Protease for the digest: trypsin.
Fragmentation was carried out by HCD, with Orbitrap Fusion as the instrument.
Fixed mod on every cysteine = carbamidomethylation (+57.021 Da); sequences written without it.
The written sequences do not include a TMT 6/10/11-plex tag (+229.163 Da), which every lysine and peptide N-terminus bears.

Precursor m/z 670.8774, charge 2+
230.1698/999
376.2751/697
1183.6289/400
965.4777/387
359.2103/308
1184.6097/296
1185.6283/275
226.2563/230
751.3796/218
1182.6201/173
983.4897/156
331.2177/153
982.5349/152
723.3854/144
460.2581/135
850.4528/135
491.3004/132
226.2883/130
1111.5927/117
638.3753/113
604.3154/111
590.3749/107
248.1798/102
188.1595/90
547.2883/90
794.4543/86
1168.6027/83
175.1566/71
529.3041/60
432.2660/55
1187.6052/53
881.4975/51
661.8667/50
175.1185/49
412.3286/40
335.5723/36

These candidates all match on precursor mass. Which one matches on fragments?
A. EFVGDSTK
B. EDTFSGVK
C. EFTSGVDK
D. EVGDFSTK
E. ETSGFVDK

Answer: E
Count of matched b and y ions: 4 for A, 4 for B, 8 for C, 4 for D and 13 for E.

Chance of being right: 99%
Fragment assignments: cleaved tag at 230.1698, a1 at 331.2177, b1 at 359.2103, y1 at 376.2751, a2 at 432.2660, b2 at 460.2581, y2 at 491.3004, b3 at 547.2883, y3 at 590.3749, b4 at 604.3154, precursor-H2O++ at 661.8667, a5 at 723.3854, b5 at 751.3796, y5 at 794.4543, b6 at 850.4528, y6 at 881.4975, b7 at 965.4777, y7 at 982.5349